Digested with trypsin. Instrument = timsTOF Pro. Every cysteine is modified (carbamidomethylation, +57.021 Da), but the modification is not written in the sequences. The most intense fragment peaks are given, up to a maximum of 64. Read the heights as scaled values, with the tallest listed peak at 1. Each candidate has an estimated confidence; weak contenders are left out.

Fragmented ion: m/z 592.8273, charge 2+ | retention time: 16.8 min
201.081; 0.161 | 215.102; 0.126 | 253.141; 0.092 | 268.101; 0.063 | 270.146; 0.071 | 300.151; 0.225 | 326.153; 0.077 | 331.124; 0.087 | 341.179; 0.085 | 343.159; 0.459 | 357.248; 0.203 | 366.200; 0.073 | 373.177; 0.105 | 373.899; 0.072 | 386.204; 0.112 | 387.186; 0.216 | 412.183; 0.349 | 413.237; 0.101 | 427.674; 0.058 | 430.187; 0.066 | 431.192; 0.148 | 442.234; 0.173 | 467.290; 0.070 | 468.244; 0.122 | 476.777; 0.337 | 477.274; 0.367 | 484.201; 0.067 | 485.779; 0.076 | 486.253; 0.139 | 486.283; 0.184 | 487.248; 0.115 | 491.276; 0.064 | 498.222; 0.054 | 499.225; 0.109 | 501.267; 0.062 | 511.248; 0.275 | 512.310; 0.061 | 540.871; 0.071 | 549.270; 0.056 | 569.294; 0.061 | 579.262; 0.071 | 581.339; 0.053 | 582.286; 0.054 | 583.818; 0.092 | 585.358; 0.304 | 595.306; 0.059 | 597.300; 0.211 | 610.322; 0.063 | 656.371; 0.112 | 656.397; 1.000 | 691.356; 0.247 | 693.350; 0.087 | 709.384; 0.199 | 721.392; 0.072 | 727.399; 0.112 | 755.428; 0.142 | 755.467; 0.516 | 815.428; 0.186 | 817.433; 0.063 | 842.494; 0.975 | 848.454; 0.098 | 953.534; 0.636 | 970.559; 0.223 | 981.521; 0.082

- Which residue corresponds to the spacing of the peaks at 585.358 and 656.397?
  That is a gap of 71.039, so it matches alanine (A) (residue mass 71.037).

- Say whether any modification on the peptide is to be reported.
  No, none.

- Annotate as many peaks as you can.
  357.248 -> y3, 585.358 -> y5, 656.397 -> y6, 755.467 -> y7, 842.494 -> y8, 970.559 -> y9, 485.779 -> y9 2+, 215.102 -> b2, 343.159 -> b3, 430.187 -> b4, 413.237 -> y8-NH3 2+, 953.534 -> y9-NH3, 476.777 -> y9-H2O 2+, 412.183 -> b4-H2O, 511.248 -> b5-H2O, 582.286 -> b6-H2O, 583.818 -> parent-H2O 2+, 386.204 -> QSVA internal, 387.186 -> SVAE internal, 477.274 -> y9-H2O 2+ iso1

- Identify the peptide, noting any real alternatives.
  DVQSVAEVLPK, 0.99

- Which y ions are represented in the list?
  y3, y5, y6, y7, y8 and y9.

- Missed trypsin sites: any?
  No, none.

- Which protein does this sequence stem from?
  Tryptophan synthase (TRP5, P00931), residues 680 to 690.